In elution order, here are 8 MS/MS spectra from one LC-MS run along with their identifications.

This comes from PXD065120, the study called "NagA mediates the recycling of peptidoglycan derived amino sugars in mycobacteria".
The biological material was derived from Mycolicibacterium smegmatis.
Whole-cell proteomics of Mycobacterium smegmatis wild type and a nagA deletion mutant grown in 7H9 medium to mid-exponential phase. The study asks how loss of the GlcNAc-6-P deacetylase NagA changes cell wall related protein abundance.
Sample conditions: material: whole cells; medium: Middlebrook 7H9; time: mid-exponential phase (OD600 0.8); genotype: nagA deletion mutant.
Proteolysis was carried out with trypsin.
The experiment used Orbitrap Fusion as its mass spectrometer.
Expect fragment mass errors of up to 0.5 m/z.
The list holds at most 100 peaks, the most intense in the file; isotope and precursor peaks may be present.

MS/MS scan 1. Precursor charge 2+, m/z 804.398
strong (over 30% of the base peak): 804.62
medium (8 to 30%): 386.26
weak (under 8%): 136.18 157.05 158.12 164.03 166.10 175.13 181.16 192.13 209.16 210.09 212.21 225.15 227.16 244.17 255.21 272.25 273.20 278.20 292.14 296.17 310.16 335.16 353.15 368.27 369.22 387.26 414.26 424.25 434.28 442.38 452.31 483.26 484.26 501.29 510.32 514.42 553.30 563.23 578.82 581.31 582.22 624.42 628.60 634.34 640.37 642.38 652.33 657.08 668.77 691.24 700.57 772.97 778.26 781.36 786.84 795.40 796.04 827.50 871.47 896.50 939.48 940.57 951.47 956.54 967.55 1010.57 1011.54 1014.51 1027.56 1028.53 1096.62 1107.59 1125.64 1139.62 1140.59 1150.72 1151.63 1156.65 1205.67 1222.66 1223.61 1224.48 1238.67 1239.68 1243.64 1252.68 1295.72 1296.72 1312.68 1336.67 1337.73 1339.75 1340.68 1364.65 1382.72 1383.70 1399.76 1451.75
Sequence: AHSGVEAEGLRDNPR (very strong, 99%)
Chemical formula: C65H106N24O24 | Residues whose order the peaks leave open: A1-H2, G9-L10
Matched peaks:
  175.13 y1
  181.16 a2
  192.13 b2-NH3
  209.16 b2
  255.21 y2-NH3
  272.25 y2
  278.20 b3-H2O
  296.17 b3
  335.16 b4-H2O
  353.15 b4
  368.27 y3-H2O
  369.22 y3-NH3
  386.26 y3
  387.26 y3 13C
  414.26 y7^2
  424.25 a5
  434.28 b5-H2O
  452.31 b5
  483.26 y4-H2O
  501.29 y4
  514.42 y9^2
  553.30 a6
  563.23 b6-H2O
  578.82 y10^2
  581.31 b6
  582.22 b6 13C
  634.34 b7-H2O
  640.37 y5-NH3
  652.33 b7
  657.08 y12^2
  700.57 y13^2
  781.36 b8
  795.40 prec-H2O^2
  827.50 y7
  939.48 y8-NH3
  940.57 y8-NH3 13C
  951.47 b10
  956.54 y8
  1010.57 y9-NH3
  1011.54 y9-NH3 13C
  1027.56 y9
  1028.53 y9 13C
  1107.59 b11
  1139.62 y10-NH3
  1140.59 y10-NH3 13C
  1156.65 y10
  1205.67 b12-NH3
  1222.66 b12
  1223.61 b12 13C
  1238.67 y11-NH3
  1295.72 y12-NH3
  1296.72 y12-NH3 13C
  1312.68 y12
  1336.67 b13
  1337.73 b13 13C
  1382.72 y13-NH3
  1383.70 y13-NH3 13C
  1399.76 y13

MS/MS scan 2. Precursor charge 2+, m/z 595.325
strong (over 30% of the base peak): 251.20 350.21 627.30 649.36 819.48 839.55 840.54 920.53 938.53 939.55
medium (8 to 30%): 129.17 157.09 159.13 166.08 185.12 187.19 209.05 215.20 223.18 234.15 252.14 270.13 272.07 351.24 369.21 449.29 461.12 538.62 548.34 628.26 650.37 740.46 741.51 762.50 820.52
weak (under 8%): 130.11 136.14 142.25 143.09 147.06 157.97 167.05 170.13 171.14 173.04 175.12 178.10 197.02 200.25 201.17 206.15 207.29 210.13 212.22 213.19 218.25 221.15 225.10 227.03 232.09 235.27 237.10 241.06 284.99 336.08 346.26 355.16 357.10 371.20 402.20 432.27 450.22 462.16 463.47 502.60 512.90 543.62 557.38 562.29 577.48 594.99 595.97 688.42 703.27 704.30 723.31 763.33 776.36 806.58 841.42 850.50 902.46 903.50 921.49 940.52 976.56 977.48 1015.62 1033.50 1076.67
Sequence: GVITGLTSDQAK (very strong, 99%)
Chemical formula: C50H88N14O19 | Residues whose order the peaks leave open: G1-V2, S8-D9
Matched peaks:
  129.17 a2 or y1-H2O
  147.06 y1
  157.09 b2
  200.25 y2-H2O
  218.25 y2
  270.13 b3
  346.26 y3
  371.20 b4
  461.12 y9^2 or y4
  548.34 y5
  649.36 y6
  650.37 y6 13C
  762.50 y7
  763.33 y7 13C
  819.48 y8
  820.52 y8 13C
  902.46 y9-H2O
  920.53 y9
  921.49 y9 13C
  1033.50 y10

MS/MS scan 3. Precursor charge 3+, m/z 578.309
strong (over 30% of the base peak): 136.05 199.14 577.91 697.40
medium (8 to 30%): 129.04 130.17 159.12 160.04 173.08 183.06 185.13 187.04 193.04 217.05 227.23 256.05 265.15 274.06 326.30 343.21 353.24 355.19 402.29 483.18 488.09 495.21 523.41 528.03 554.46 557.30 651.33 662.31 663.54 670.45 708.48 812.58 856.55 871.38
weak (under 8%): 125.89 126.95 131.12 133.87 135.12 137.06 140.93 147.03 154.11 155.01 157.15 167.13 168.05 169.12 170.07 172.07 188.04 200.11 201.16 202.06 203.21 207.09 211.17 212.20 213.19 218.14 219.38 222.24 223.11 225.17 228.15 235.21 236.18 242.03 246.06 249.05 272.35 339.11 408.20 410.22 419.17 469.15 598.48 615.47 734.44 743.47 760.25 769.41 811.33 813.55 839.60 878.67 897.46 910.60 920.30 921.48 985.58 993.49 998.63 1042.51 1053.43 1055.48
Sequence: LIIPPEQAYGPAGGGHR (very strong, 99%)
Chemical formula: C78H121N23O22 | Residues whose order the peaks leave open: P4-E6, Q7-A8, G15-R17
Matched peaks:
  136.05 imm. Y
  185.13 y3^2
  199.14 a2
  227.23 b2
  483.18 y5
  554.46 y6
  651.33 y7
  663.54 b6
  697.40 y14^2
  708.48 y8
  871.38 y9

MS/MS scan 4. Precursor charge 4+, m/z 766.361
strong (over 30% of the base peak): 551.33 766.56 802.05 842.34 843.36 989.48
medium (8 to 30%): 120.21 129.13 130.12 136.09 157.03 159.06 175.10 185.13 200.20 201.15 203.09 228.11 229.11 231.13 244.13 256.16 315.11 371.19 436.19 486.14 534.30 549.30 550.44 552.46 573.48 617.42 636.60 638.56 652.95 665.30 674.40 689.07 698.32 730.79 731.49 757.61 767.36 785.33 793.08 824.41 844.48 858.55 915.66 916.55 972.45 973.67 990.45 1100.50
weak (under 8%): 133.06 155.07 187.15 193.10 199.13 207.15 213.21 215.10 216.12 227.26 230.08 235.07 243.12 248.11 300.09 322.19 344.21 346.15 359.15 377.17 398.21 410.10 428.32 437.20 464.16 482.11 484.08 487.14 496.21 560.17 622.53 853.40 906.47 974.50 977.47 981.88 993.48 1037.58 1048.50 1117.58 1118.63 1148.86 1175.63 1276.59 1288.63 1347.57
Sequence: NLSPHGGDKPTGDLAAAIDDQFGSFDNFR (very strong, 99%)
Chemical formula: C133H196N38O46 | Residues whose order the peaks leave open: N1-L2, P4-H5, G6-K9, P10-D13, L14-I18
Matched peaks:
  120.21 imm. F
  157.03 y1-H2O
  175.10 y1
  200.20 a2
  228.11 b2
  315.11 b3
  322.19 y2
  436.19 y3
  437.20 y3 13C
  549.30 b5
  551.33 y4
  552.46 y4 13C
  674.40 y11^2
  698.32 y5
  730.79 b15^2 or y12^2
  785.33 y6
  793.08 b17-H2O^2 or y14-H2O^2
  802.05 b17^2 or y14^2
  824.41 y7-H2O
  842.34 y7
  843.36 y7 13C
  858.55 b18^2
  906.47 b9
  972.45 y8-NH3
  973.67 b20^2
  989.48 y8
  990.45 y8 13C
  1037.58 b21^2
  1100.50 y9-NH3
  1117.58 y9
  1276.59 b13
  1347.57 y11

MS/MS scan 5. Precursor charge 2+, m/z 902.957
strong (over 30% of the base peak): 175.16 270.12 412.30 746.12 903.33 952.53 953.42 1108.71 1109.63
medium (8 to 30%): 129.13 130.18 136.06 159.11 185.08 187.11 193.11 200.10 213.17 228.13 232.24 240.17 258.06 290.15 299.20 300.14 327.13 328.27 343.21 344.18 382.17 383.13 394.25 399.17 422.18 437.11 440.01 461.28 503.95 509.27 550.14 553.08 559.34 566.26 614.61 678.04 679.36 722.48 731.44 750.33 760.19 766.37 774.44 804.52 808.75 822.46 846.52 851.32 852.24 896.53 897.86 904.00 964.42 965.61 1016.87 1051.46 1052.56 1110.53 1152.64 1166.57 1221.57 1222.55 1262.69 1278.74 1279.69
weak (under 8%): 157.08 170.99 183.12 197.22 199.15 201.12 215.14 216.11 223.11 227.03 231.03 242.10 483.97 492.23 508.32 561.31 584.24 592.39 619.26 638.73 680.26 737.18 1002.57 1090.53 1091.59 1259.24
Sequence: GSIGPDGIGVTTAEIFDR (very strong, 99%)
Chemical formula: C78H125N21O28 | Residues whose order the peaks leave open: G1-I3, A13-I15
Matched peaks:
  157.08 y1-H2O
  175.16 y1
  240.17 b3-H2O
  258.06 b3
  290.15 y2
  394.25 b5-H2O
  412.30 b5
  437.11 y3
  509.27 b6-H2O
  566.26 b7-H2O
  584.24 b7
  679.36 y5 or b8-H2O
  746.12 y14^2
  750.33 y6
  774.44 y15^2
  851.32 y7
  952.53 y8
  953.42 y8 13C
  1051.46 y9
  1090.53 y10-H2O
  1108.71 y10
  1109.63 y10 13C
  1221.57 y11
  1278.74 y12
  1279.69 y12 13C

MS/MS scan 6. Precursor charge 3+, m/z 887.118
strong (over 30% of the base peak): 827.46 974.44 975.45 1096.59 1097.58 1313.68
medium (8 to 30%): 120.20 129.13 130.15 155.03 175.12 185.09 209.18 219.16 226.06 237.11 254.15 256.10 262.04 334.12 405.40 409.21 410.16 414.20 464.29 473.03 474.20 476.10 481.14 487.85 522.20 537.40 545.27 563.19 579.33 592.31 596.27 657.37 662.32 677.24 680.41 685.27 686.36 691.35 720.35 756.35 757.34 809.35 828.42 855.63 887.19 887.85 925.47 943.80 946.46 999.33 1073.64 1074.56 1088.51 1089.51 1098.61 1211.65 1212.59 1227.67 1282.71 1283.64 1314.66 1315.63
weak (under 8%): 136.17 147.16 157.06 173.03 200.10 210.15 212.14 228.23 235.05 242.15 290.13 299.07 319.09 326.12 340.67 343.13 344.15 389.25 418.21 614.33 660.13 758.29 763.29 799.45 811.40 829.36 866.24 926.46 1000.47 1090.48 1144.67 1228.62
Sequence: HVAGVDTFFVATTPQYSFVSSSLAK (very strong, 99%)
Chemical formula: C123H183N29O37 | Residues whose order the peaks leave open: H1-V2, A3-V5, P14-Q15, S17-F18, S22-A24
Matched peaks:
  120.20 imm. F
  136.17 imm. Y
  147.16 y1
  200.10 y2-H2O
  209.18 a2
  219.16 b2-H2O
  237.11 b2
  340.67 b7^2
  414.20 b8^2
  418.21 y4
  464.29 b5
  487.85 b9^2
  537.40 b10^2
  579.33 b6
  592.31 y6
  614.33 b12-H2O^2
  657.37 y12^2
  662.32 b7-H2O
  680.41 b7
  691.35 y7
  799.45 a8
  809.35 b8-H2O
  827.46 b8
  828.42 b8 13C
  925.47 y9
  926.46 y9 13C
  946.46 a9
  974.44 b9
  975.45 b9 13C
  1073.64 b10
  1088.51 y10
  1089.51 y10 13C
  1144.67 b11
  1212.59 y23^2 or b23-H2O^2
  1313.68 y12
  1314.66 y12 13C

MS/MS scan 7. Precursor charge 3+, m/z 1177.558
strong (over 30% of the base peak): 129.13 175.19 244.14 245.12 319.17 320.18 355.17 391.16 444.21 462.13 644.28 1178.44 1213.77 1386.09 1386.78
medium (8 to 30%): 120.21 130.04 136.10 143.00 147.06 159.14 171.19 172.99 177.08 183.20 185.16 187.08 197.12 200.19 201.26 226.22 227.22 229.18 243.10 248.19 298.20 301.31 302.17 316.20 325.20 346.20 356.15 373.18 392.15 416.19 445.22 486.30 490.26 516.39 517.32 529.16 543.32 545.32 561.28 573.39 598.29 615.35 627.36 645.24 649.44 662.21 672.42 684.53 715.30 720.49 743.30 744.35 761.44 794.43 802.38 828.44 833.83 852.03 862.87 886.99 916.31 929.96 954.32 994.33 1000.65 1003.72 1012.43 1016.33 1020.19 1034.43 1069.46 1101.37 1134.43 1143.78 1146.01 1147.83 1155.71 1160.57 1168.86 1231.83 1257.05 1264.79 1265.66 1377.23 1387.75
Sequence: AAGFDVTVPFTPGRGDATQEETDVDSFAYLEPK (very strong, 99%)
Chemical formula: C157H232N38O55 | Residues whose order the peaks leave open: F4-D5, P9-V24, D25-F27
Matched peaks:
  120.21 imm. F
  129.13 y1-H2O
  136.10 imm. Y
  143.00 b2
  147.06 y1
  187.08 y3^2
  200.19 b3
  244.14 y2
  319.17 a4
  325.20 y5^2
  355.17 y3-H2O
  373.18 y3
  444.21 b5-H2O
  462.13 b5
  486.30 y4
  561.28 b6
  644.28 b7-H2O
  645.24 b7-H2O 13C
  649.44 y5
  662.21 b7
  720.49 y6
  761.44 b8
  1000.65 b20-H2O^2
  1069.46 y9
  1231.83 b24^2
  1386.09 y25^2

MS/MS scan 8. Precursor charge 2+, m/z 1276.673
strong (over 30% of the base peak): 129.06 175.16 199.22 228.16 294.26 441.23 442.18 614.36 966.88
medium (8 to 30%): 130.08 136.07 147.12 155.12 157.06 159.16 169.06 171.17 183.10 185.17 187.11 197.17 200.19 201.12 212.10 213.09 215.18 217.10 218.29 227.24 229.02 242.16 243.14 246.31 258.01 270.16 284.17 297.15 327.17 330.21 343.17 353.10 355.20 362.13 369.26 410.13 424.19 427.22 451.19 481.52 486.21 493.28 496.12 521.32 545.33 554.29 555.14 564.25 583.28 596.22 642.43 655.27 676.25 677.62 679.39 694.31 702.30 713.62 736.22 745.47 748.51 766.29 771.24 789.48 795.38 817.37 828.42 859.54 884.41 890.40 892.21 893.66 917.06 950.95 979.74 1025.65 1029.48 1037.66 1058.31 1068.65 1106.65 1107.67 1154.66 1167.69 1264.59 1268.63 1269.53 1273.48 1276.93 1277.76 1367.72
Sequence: IIDTYAAATQHVDQGLSLTLFFK (very strong, 99%)
Chemical formula: C118H182N28O35 | Residues whose order the peaks leave open: D3-A7, A8-H11, V12-Q14, G15-T19
Matched peaks:
  129.06 y1-H2O
  136.07 imm. Y
  147.12 y1
  199.22 a2
  227.24 b2
  294.26 y2
  441.23 y3
  554.29 y4
  748.51 b7
  1025.65 y9
  1167.69 b11-H2O
  1367.72 y12